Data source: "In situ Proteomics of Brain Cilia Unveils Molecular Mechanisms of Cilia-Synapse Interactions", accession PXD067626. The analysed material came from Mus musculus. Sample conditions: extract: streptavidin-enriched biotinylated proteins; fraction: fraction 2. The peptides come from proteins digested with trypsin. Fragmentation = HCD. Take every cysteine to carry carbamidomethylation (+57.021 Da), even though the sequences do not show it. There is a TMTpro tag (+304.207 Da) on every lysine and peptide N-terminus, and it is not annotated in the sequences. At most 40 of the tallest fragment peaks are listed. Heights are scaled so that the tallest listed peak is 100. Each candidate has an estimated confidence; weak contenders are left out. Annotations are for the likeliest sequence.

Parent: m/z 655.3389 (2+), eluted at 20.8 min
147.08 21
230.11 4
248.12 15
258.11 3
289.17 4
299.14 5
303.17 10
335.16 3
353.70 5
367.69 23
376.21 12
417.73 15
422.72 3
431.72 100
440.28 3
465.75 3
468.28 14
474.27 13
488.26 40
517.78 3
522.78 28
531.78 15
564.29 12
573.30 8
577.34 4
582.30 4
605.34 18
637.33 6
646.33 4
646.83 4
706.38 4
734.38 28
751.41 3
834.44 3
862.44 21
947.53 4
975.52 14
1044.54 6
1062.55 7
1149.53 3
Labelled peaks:
147.08: y(1)
248.12: y(2)
335.16: y(3)
468.28: b(1)
605.34: b(2)
734.38: b(3)
862.44: b(4)
431.72: b(4) 2+
975.52: b(5)
488.26: b(5) 2+
1062.55: b(6)
531.78: b(6) 2+
582.30: b(7) 2+
230.11: y(2)-H2O
422.72: b(4)-H2O 2+
1044.54: b(6)-H2O
522.78: b(6)-H2O 2+
573.30: b(7)-H2O 2+
440.28: a(1)
577.34: a(2)
706.38: a(3)
834.44: a(4)
947.53: a(5)
646.33: precursor-H2O 2+
646.83: precursor-NH3 2+
258.11: internal-EQ
Proposed peptide: YHEQLSTQ
Certainty: 0.99
PTMs: only the fixed ones
Elemental formula: C51[13C]7H89N13[15N]2O19
Error: -0.2 ppm
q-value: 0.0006
Neutral mass: 1308.663 Da